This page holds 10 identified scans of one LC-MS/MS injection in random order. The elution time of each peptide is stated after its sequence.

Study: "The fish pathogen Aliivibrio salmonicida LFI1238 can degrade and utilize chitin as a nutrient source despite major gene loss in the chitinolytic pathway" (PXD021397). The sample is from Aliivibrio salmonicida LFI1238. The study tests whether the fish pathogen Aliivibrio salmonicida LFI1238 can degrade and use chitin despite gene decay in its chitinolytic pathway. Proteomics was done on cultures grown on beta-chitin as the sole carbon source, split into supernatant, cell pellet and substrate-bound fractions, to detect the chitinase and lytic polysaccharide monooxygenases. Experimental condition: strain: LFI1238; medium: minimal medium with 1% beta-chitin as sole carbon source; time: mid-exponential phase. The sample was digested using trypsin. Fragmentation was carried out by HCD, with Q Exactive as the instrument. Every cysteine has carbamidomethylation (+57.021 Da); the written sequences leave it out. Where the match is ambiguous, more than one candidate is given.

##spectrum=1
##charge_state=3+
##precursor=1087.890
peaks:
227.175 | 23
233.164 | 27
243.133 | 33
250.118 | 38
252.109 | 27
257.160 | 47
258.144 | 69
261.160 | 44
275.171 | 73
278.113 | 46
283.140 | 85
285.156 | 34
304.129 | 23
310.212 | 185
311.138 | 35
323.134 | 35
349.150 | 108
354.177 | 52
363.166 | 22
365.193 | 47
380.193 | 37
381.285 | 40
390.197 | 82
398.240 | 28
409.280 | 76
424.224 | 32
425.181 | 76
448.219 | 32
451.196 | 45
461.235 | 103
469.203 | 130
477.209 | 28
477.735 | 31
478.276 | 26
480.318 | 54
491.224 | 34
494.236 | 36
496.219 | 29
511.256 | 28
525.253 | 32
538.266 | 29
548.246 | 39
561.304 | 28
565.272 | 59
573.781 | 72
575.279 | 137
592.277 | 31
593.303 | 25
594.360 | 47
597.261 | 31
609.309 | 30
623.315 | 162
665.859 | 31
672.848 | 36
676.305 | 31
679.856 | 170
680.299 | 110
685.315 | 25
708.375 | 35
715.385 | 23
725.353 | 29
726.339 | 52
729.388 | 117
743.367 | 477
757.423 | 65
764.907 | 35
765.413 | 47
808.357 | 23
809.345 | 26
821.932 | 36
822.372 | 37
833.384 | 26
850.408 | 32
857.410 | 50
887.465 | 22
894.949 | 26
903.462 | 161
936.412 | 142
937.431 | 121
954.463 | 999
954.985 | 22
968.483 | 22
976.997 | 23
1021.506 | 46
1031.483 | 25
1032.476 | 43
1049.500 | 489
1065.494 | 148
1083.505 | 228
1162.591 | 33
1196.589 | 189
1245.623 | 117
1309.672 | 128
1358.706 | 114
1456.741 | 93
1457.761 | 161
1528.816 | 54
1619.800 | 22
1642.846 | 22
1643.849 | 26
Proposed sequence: AQQEDLHNIPVLVANYFLLEPNPANADQK (0.99)
Fragment ions:
227.175 → LL internal
233.164 → FL-CO internal
243.133 → LE internal
250.118 → NY-CO internal
252.109 → HN internal
257.160 → y2-H2O
258.144 → y2-NH3
261.160 → FL internal
275.171 → y2
278.113 → NY internal
283.140 → NPA internal
285.156 → VAN internal
310.212 → IPV internal
311.138 → b3-NH3
349.150 → ANY internal
354.177 → PANA internal
365.193 → LHN internal
380.193 → PNPA internal
390.197 → y3
398.240 → LVAN internal
409.280 → PVLV internal
424.224 → YFL internal
425.181 → NYF internal
448.219 → VANY internal
461.235 → y4
469.203 → PANAD internal
477.735 → y9++
478.276 → LHNI internal
480.318 → PVLVA internal
494.236 → PNPAN internal
496.219 → ANYF internal
525.253 → b9++
538.266 → NYFL internal
565.272 → b10-NH3++
573.781 → b10++
575.279 → y5
594.360 → PVLVAN internal
597.261 → PANADQ internal
623.315 → b11++
679.856 → b12++
685.315 → b6
725.353 → y7-H2O
726.339 → y7-NH3
729.388 → b13++
743.367 → y7
764.907 → b14++
765.413 → b14++ 13C
821.932 → b15++
822.372 → b7
857.410 → y8
894.949 → b16-NH3++
903.462 → b16++
936.412 → b8
937.431 → y9-NH3
954.463 → y9
968.483 → b17-NH3++
976.997 → b17++
1021.506 → a9
1031.483 → b9-H2O
1032.476 → b9-NH3
1049.500 → b9
1065.494 → y10-H2O
1083.505 → y10
1196.589 → y11
1245.623 → b11
1309.672 → y12
1358.706 → b12
1456.741 → y13
1457.761 → b13
1528.816 → b14
1619.800 → y14
1642.846 → b15
1643.849 → b15 13C
Retention time: 60.2 min

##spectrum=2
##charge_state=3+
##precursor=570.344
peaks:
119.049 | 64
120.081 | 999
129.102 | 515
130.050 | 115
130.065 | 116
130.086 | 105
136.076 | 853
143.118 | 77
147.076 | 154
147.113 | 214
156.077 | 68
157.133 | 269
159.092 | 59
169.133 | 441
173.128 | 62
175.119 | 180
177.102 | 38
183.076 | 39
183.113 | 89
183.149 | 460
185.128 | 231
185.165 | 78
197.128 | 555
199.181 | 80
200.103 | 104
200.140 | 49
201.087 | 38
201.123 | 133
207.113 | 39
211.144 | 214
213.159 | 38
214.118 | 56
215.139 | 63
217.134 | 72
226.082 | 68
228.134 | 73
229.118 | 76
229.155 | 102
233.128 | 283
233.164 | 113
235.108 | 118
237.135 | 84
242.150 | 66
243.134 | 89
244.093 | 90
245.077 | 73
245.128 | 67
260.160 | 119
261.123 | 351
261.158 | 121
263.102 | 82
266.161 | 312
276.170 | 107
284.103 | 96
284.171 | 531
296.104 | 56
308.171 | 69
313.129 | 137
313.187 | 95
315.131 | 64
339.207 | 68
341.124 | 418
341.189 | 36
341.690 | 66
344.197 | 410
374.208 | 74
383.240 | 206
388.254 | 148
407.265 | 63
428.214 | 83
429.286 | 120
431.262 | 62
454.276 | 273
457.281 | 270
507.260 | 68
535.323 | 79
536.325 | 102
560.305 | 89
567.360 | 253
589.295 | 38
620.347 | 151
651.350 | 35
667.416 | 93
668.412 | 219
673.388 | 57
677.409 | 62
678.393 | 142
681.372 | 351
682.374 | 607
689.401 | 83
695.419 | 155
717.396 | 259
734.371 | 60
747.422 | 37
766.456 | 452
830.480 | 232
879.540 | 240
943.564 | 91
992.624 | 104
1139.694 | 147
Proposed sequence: YPIPVFLLAQLAVHK (0.99)
Fragment ions:
120.081 → Imm-F
129.102 → y1-H2O
130.086 → y1-NH3
136.076 → Imm-Y
147.113 → y1
233.128 → a2
261.123 → b2
266.161 → y2-H2O
284.171 → y2
308.171 → AVH internal
313.187 → LAQ internal
344.197 → PVF internal
374.208 → b3
383.240 → y3
407.265 → PIPV internal
454.276 → y4
457.281 → IPVF internal
567.360 → y5
667.416 → PIPVFL internal
668.412 → y12++
678.393 → y6-NH3
689.401 → a6
695.419 → y6
717.396 → b6
766.456 → y7
830.480 → b7
879.540 → y8
943.564 → b8
992.624 → y9
1139.694 → y10
Retention time: 58.4 min

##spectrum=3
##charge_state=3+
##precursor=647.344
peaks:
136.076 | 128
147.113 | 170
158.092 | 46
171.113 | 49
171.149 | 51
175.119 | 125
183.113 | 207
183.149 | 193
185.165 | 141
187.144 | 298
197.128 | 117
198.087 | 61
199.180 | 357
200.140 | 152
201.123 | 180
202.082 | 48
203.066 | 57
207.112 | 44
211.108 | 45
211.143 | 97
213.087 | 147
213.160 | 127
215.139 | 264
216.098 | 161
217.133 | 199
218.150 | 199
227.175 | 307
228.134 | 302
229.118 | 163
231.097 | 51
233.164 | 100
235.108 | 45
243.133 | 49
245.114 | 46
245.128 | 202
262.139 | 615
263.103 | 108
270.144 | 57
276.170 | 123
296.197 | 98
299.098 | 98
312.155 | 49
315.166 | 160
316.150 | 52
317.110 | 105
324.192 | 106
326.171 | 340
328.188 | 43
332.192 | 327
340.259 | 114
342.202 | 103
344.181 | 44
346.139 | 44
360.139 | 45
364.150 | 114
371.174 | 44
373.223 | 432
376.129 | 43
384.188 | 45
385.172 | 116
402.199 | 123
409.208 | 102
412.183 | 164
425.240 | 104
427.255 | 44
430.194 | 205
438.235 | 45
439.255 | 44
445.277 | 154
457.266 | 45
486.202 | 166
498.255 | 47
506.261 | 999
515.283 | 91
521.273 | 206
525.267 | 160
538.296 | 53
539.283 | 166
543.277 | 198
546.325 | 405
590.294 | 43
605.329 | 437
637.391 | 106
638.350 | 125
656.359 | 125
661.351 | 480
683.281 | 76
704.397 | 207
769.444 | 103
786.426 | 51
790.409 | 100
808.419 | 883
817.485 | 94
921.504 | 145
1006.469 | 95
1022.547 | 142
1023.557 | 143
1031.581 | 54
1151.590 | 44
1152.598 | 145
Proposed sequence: [Gln->pyro-Glu]-QVINTCPIDVLVVPFKD (0.99)
Fragment ions:
183.113 → a2
211.108 → b2
245.114 → y2-NH3
262.139 → y2
296.197 → a3
324.192 → b3
326.171 → PID internal
328.188 → IDV internal
371.174 → CPI internal
373.223 → PFK internal
376.129 → NTC internal
409.208 → y3
425.240 → PIDV internal
427.255 → DVLV internal
438.235 → b4
486.202 → CPID internal
506.261 → y4
521.273 → b5-H2O
539.283 → b5
605.329 → y5
637.391 → PIDVLV internal
704.397 → y6
817.485 → y7
1006.469 → b9-H2O
1031.581 → y9
Retention time: 76.5 min

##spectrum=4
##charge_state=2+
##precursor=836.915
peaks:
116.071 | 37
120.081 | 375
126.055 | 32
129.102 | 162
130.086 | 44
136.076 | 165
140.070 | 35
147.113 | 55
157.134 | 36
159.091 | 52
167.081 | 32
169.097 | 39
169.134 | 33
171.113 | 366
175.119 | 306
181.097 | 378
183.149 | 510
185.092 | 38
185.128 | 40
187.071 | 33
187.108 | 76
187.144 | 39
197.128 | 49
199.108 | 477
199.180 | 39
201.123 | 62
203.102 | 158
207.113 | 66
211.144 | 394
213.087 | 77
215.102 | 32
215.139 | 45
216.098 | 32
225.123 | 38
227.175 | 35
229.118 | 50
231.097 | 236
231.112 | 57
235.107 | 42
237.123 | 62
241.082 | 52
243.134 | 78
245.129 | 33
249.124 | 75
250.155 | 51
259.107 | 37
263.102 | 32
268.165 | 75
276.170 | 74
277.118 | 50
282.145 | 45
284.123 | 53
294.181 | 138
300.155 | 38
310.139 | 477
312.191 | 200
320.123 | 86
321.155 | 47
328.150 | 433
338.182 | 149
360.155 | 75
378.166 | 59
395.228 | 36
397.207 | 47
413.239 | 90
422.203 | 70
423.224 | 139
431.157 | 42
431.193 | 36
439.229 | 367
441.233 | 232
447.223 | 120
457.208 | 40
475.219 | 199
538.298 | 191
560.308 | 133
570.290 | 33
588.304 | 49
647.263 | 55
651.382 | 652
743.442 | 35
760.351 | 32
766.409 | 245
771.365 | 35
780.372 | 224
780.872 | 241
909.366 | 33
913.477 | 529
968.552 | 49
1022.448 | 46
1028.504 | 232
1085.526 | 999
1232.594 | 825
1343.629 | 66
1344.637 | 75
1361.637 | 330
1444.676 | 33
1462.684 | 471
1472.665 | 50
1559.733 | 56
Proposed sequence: LPTEFGDFDLVTYR (0.99)
Fragment ions:
120.081 → Imm-F
136.076 → Imm-Y
171.113 → PT-CO internal
175.119 → y1
181.097 → PT-H2O internal
183.149 → a2
199.108 → PT internal
201.123 → VT internal
203.102 → TE-CO internal
211.144 → b2
213.087 → TE-H2O internal
229.118 → DL internal
231.097 → TE internal
235.107 → DF-CO internal
249.124 → EF-CO internal
259.107 → EF-H2O internal
263.102 → DF internal
277.118 → EF internal
294.181 → b3-H2O
310.139 → PTE-H2O internal
312.191 → b3
320.123 → FGD internal
321.155 → y2-NH3
328.150 → PTE internal
338.182 → y2
360.155 → TEF-H2O internal
378.166 → TEF internal
413.239 → a4
422.203 → y3-NH3
423.224 → b4-H2O
439.229 → y3
441.233 → b4
475.219 → PTEF internal
538.298 → y4
560.308 → a5
570.290 → b5-H2O
588.304 → b5
647.263 → PTEFGD internal
651.382 → y5
760.351 → b7
766.409 → y6
771.365 → y13-H2O++
780.372 → y13++
780.872 → y13++ 13C
913.477 → y7
1022.448 → b9
1028.504 → y8
1085.526 → y9
1232.594 → y10
1343.629 → y11-H2O
1344.637 → y11-H2O 13C
1361.637 → y11
1444.676 → y12-H2O
1462.684 → y12
1559.733 → y13
Retention time: 52.7 min

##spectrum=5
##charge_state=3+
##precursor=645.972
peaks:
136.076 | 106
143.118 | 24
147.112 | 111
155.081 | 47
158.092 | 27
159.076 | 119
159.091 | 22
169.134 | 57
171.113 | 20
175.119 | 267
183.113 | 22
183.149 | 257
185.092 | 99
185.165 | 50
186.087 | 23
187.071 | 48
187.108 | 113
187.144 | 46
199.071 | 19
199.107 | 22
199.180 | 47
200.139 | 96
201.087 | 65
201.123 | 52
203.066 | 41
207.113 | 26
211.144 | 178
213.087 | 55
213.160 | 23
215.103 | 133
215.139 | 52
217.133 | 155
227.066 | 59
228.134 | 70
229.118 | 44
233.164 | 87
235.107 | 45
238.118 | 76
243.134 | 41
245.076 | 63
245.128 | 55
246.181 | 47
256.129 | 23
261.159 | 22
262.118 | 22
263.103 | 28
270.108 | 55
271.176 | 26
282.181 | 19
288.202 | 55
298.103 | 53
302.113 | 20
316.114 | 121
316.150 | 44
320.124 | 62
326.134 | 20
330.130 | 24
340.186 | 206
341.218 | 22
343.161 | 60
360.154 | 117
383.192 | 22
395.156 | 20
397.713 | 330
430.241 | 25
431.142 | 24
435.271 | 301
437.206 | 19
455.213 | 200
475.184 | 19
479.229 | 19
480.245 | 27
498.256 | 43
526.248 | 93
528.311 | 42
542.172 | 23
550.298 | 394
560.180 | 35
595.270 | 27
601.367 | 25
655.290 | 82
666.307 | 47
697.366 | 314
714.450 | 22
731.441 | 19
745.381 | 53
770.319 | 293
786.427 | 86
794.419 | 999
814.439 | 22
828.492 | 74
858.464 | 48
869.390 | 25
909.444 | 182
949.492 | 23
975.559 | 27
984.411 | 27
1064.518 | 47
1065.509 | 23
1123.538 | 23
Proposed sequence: GTPLEDAEDVDPFDFIR (0.99)
Fragment ions:
158.092 → y1-NH3
159.076 → b2
171.113 → TP-CO internal
175.119 → y1
183.149 → PL-CO internal
185.092 → DP-CO internal
187.071 → DA internal
187.108 → DV-CO internal
199.107 → TP internal
201.087 → AE internal
211.144 → PL internal
213.087 → DP internal
215.103 → DV internal
215.139 → LE-CO internal
217.133 → PF-CO internal
227.066 → ED-H2O internal
228.134 → a3
233.164 → FI-CO internal
235.107 → FD-CO internal
238.118 → b3-H2O
243.134 → LE internal
245.076 → ED internal
245.128 → PF internal
256.129 → b3
261.159 → FI internal
263.103 → FD internal
271.176 → y2-NH3
288.202 → y2
298.103 → EDA-H2O internal
316.114 → EDA internal
330.130 → DVD internal
340.186 → PLE internal
360.154 → DPF internal
397.713 → y6++
431.142 → DAED internal
435.271 → y3
455.213 → PLED internal
475.184 → DPFD internal
480.245 → b5-H2O
498.256 → b5
526.248 → PLEDA internal
550.298 → y4
595.270 → b6-H2O
655.290 → PLEDAE internal
666.307 → b7-H2O
697.366 → y5
794.419 → y6
909.444 → y7
1123.538 → y9
Retention time: 62.1 min

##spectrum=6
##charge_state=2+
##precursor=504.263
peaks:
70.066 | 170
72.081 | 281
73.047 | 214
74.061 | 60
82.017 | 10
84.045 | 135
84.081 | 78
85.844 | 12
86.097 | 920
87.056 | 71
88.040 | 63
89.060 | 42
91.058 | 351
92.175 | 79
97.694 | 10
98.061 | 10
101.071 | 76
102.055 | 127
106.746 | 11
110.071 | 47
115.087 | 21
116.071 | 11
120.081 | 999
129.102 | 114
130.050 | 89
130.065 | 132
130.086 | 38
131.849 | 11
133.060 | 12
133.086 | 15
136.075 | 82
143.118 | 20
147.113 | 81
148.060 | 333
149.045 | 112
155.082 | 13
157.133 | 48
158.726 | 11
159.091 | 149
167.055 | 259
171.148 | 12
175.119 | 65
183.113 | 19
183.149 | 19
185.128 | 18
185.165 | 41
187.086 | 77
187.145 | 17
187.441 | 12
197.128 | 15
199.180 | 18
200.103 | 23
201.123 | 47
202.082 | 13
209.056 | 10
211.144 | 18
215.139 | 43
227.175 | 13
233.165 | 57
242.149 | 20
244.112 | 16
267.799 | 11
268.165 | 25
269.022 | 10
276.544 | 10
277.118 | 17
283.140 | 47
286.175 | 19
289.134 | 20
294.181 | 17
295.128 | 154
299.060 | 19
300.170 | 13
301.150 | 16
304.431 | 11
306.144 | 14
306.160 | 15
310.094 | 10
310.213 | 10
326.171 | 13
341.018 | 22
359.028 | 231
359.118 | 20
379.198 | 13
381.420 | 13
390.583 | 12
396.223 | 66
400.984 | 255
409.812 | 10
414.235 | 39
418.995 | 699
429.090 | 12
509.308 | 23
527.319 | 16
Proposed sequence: QATLIWFE (0.98)
Fragment ions:
74.061 → Imm-T
84.045 → Imm-E-H2O
86.097 → Imm-L/I
101.071 → a1
102.055 → Imm-E
120.081 → Imm-F
130.050 → y1-H2O
148.060 → y1
159.091 → Imm-W
200.103 → b2
268.165 → ATL-H2O internal
277.118 → y2-H2O
283.140 → b3-H2O
286.175 → ATL internal
295.128 → y2
301.150 → b3
396.223 → b4-H2O
414.235 → b4
509.308 → b5-H2O
527.319 → b5
Retention time: 60.5 min

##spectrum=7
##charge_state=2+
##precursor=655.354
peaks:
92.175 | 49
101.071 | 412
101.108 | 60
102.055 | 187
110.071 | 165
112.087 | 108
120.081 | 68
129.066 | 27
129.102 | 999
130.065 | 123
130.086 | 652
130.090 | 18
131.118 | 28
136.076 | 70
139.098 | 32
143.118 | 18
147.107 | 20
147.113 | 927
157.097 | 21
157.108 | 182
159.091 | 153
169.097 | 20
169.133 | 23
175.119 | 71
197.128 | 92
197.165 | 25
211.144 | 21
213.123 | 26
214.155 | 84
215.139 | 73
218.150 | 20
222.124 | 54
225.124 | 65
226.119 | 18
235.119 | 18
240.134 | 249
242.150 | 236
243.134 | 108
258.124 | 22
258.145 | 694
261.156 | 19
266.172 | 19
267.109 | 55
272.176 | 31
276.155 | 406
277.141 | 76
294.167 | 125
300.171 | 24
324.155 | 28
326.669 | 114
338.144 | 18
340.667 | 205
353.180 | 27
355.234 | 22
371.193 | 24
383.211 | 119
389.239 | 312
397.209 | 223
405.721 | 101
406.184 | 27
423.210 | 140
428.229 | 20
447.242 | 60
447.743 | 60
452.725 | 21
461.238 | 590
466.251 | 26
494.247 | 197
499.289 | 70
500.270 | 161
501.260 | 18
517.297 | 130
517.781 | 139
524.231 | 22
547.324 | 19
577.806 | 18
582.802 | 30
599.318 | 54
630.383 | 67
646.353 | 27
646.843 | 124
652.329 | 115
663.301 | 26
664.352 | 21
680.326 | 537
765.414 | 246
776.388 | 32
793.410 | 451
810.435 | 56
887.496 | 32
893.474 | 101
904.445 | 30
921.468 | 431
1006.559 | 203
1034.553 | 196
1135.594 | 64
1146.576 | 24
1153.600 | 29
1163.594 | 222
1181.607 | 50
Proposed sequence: RHEAWIQLEK (0.99)
Fragment ions:
101.071 → Imm-Q
101.108 → Imm-K
102.055 → Imm-E
110.071 → Imm-H
112.087 → Imm-R-NH3
129.102 → y1-H2O
130.086 → y1-NH3
147.113 → y1
159.091 → Imm-W
214.155 → IQ-CO internal
215.139 → LE-CO internal
225.124 → LE-H2O internal
242.150 → IQ internal
243.134 → LE internal
258.124 → AW internal
258.145 → y2-H2O
266.172 → a2
267.109 → HE internal
272.176 → WI-CO internal
276.155 → y2
277.141 → b2-NH3
294.167 → b2
300.171 → WI internal
338.144 → HEA internal
340.667 → b5++
353.180 → QLE-H2O internal
355.234 → IQL internal
371.193 → QLE internal
389.239 → y3
397.209 → b6++
406.184 → b3-NH3
423.210 → b3
428.229 → WIQ internal
452.725 → b7-NH3++
461.238 → b7++
466.251 → a4
494.247 → b4
499.289 → y4-H2O
500.270 → y4-NH3
517.297 → y4
517.781 → b8++
630.383 → y5
646.353 → parent-H2O++
646.843 → parent-NH3++
652.329 → a5
663.301 → b5-NH3
680.326 → b5
765.414 → a6
776.388 → b6-NH3
793.410 → b6
887.496 → y7
893.474 → a7
904.445 → b7-NH3
921.468 → b7
1006.559 → a8
1034.553 → b8
1135.594 → y9-H2O
1146.576 → b9-NH3
1153.600 → y9
1163.594 → b9
Retention time: 17.9 min

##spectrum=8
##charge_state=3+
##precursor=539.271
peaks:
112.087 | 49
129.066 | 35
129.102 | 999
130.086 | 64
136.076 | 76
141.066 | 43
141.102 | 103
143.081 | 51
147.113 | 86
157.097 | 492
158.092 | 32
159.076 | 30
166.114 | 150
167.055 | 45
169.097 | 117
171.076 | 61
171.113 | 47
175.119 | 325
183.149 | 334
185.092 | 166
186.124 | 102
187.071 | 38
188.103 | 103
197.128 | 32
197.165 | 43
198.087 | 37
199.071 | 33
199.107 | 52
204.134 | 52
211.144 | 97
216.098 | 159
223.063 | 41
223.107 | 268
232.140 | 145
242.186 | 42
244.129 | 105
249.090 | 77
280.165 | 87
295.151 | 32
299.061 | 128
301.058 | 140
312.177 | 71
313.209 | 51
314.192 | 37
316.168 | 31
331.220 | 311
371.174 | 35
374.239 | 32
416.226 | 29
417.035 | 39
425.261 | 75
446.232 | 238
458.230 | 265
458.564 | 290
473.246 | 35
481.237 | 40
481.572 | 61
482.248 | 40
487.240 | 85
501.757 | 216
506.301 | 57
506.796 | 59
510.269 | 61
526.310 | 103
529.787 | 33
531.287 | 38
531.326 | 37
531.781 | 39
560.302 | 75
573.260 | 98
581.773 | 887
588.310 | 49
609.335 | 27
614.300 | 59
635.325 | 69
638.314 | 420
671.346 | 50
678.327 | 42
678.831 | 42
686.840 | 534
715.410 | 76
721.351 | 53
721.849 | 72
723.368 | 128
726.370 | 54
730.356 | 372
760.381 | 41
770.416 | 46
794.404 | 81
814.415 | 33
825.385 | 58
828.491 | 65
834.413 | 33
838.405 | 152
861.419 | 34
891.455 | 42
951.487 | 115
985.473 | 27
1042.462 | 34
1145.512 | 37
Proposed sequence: GVSPICGNSIGQDRR (0.99)
Fragment ions:
112.087 → Imm-R-NH3
129.102 → a2
157.097 → b2
158.092 → y1-NH3
166.114 → y2++
171.113 → IG internal
175.119 → y1
183.149 → PI-CO internal
185.092 → SP internal
211.144 → PI internal
244.129 → b3
313.209 → y2-H2O
314.192 → y2-NH3
316.168 → y5++
331.220 → y2
371.174 → PIC internal
416.226 → y7++
458.230 → y12+++
458.564 → y12+++ 13C
473.246 → y8++
487.240 → y13+++
501.757 → y9++
573.260 → y10-NH3++
581.773 → y10++
614.300 → b6
638.314 → y11++
678.327 → y12-NH3++
678.831 → y12-NH3++ 13C
686.840 → y12++
721.351 → b14++
721.849 → y13-NH3++
730.356 → y13++
814.415 → y7-NH3
985.473 → b10
1145.512 → y10-NH3
Retention time: 16.5 min

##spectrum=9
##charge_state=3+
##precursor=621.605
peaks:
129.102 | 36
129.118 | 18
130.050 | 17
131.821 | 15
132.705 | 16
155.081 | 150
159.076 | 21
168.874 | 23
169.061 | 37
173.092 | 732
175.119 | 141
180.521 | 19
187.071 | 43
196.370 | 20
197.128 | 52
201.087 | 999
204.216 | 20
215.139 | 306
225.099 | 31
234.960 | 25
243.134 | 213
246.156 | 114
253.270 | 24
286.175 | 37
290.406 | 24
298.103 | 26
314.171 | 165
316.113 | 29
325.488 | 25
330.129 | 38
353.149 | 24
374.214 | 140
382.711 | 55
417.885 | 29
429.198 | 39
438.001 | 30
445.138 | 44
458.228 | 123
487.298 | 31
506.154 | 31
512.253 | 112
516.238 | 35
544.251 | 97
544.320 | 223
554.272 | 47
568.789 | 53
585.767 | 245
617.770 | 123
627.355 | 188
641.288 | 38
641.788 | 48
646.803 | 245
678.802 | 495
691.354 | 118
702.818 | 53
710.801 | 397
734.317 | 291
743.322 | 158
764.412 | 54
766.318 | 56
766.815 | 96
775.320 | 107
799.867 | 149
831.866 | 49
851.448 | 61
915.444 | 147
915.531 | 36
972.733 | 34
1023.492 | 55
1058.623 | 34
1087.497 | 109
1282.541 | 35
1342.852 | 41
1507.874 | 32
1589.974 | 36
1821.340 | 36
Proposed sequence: AEIEGEM[Oxidation]GDSHM[Oxidation]GLQAR (0.99)
Fragment ions:
159.076 → EG-CO internal
169.061 → EG-H2O internal
173.092 → a2
175.119 → y1
187.071 → EG internal
201.087 → b2
215.139 → EI-CO internal
225.099 → SH internal
243.134 → EI internal
246.156 → y2
286.175 → a3
298.103 → EGE-H2O internal
314.171 → b3
316.113 → EGE internal
374.214 → y3
429.198 → EIEG internal
458.228 → y8++
487.298 → y4
512.253 → y10-CH4SO++
544.251 → y10++
544.320 → y5
585.767 → y11-CH4SO++
617.770 → y11++
627.355 → y6-CH4SO
678.802 → y13-CH4SO++
691.354 → y6
710.801 → y13++
743.322 → y14-CH4SO++
764.412 → y7-CH4SO
766.318 → y14-H2O++
766.815 → y14-NH3++
775.320 → y14++
799.867 → y15-CH4SO++
831.866 → y15++
851.448 → y8-CH4SO
915.444 → y8
1023.492 → y10-CH4SO
1087.497 → y10
Retention time: 13.6 min

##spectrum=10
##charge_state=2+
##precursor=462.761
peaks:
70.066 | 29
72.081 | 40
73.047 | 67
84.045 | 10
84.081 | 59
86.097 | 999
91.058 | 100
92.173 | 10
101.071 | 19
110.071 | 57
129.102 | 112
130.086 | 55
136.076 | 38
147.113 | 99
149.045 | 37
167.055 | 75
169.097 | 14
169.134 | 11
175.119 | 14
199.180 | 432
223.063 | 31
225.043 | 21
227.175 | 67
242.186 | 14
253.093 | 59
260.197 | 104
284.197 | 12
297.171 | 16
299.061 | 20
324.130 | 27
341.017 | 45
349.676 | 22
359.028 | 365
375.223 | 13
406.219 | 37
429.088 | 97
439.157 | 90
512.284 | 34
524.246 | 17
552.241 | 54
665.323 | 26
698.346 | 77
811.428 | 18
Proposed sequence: LLGEHDIK (0.99)
Fragment ions:
84.045 → Imm-E-H2O
84.081 → Imm-K-NH3
86.097 → Imm-L/I
110.071 → Imm-H
129.102 → y1-H2O
130.086 → y1-NH3
147.113 → y1
199.180 → a2
227.175 → b2
242.186 → y2-H2O
253.093 → HD internal
260.197 → y2
284.197 → b3
324.130 → GEH internal
349.676 → y6++
375.223 → y3
406.219 → y7++
439.157 → GEHD internal
512.284 → y4
665.323 → b6
698.346 → y6
811.428 → y7
Retention time: 15.1 min